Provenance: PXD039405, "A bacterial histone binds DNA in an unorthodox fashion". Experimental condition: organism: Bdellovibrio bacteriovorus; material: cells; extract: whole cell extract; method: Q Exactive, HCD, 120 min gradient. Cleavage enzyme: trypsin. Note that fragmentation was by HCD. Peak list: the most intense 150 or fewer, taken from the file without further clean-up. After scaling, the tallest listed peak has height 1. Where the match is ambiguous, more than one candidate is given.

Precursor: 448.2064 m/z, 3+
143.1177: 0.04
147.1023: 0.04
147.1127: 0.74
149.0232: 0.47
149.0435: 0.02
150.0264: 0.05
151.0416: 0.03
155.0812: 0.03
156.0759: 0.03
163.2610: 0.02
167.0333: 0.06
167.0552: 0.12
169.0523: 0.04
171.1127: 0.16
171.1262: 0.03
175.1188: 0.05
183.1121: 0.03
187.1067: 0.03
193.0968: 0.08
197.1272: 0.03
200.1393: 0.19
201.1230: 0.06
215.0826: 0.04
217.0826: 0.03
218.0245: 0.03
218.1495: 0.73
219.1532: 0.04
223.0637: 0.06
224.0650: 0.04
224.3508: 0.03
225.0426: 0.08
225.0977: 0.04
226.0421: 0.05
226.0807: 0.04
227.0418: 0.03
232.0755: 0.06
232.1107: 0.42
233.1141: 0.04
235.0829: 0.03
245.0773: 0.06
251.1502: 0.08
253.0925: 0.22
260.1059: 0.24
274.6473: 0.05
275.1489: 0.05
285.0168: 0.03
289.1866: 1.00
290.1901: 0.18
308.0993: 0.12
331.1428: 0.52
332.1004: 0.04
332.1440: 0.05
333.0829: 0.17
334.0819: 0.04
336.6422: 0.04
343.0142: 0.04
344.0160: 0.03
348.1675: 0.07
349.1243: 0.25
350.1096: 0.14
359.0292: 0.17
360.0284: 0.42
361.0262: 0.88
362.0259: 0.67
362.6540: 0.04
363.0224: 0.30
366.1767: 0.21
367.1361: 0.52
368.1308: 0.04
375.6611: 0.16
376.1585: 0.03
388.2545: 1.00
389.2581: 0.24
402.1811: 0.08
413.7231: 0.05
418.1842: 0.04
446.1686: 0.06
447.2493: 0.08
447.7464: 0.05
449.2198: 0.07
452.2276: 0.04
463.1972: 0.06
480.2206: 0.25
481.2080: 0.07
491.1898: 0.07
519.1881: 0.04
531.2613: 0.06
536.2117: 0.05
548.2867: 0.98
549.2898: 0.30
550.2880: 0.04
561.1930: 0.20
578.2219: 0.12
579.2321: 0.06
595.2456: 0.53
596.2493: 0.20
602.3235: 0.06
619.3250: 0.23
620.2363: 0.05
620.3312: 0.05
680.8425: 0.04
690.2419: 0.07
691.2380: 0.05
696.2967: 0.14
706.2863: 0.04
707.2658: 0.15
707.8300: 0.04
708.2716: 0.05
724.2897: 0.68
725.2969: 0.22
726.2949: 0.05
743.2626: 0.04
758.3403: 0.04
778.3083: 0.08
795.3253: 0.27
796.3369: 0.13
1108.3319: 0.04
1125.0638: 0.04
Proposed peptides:
  NDHIDEAC(+57.02)VAAK (99%)
Mass error: -0.7 ppm | Intensity explained: 66% | Organism: Bdellovibrio bacteriovorus | Observed mass: 1341.597 Da | Residues the ladder does not order: N1-H3
Marked peaks: 143.12 VA-CO internal, 147.11 y1, 171.11 VA internal, 200.14 y2-H2O, 201.12 y2-NH3, 217.08 DE-CO internal, 218.15 y2, 219.15 y2 M+1, 225.10 DH-CO internal, 232.08 AC(+57.02) internal, 232.11 C(+57.02)V-CO internal, 233.11 C(+57.02)V-CO internal M+1, 245.08 DE internal, 251.15 HI internal, 253.09 DH internal, 260.11 C(+57.02)V internal, 274.65 y5++, 289.19 y3, 290.19 y3 M+1, 331.14 AC(+57.02)V internal, 332.14 AC(+57.02)V internal M+1, 349.12 b3-H2O, 350.11 b3-NH3, 362.65 b6++, 366.18 y7-NH3++, 367.14 b3, 388.25 y4, 389.26 y4 M+1, 402.18 AC(+57.02)VA internal, 452.23 a4, 463.20 b4-NH3, 480.22 b4, 531.26 y5-NH3, 548.29 y5, 549.29 y5 M+1, 550.29 y5 M+2, 578.22 b5-NH3, 595.25 b5, 596.25 b5 M+1, 619.33 y6, 620.33 y6 M+1, 696.30 a6, 706.29 b6-H2O, 707.27 b6-NH3, 708.27 b6-NH3 M+1, 724.29 b6, 725.30 b6 M+1, 726.29 b6 M+2, 778.31 b7-NH3, 795.33 b7